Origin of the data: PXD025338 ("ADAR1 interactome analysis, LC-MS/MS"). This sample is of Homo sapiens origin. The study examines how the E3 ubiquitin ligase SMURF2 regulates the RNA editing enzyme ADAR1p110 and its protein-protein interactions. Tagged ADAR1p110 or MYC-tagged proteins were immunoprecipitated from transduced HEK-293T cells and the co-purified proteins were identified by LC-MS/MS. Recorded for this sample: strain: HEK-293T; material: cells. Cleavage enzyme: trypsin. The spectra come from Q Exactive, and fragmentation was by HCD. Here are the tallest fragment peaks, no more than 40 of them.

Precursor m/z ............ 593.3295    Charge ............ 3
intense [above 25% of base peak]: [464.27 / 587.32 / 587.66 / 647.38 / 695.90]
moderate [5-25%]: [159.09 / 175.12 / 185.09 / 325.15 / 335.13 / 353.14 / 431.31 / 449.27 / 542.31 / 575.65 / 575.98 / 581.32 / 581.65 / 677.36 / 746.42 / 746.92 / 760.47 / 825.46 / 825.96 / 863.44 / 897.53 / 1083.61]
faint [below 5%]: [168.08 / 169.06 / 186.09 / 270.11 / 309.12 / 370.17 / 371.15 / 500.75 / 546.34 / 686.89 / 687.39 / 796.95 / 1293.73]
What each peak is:
- 175.12: y1
- 431.31: y3
- 546.34: y4
- 647.38: y5
- 760.47: y6
- 897.53: y7
- 449.27: y7^2
- 1083.61: y8
- 542.31: y8^2
- 1293.73: y10
- 695.90: y11^2
- 746.42: y12^2
- 796.95: y13^2
- 825.46: y14^2
- 186.09: b2
- 686.89: y11-H2O^2
- 687.39: y11-NH3^2
- 168.08: b2-H2O
- 169.06: b2-NH3
- 270.11: b3-NH3
- 370.17: b4-H2O
- 371.15: b4-NH3
- 677.36: b7-H2O
- 863.44: b8-H2O
- 500.75: b9-H2O^2
- 587.32: parent-H2O^3
- 587.66: parent-NH3^3
- 159.09: imm W
- 746.92: y12^2 iso1
- 825.96: y14^2 iso1
ID: QGTTPPIWHLTDKKR
Confidence in the match: 99%
Mods: none
Chemical formula: C80H128N24O22
Theoretical neutral mass: 1776.9635 Da
Explained intensity: 80%
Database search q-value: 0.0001
From protein: Double-stranded RNA-specific adenosine deaminase (ADAR, P55265)
Protein's organism: Homo sapiens
Order taken from the database: P6-I7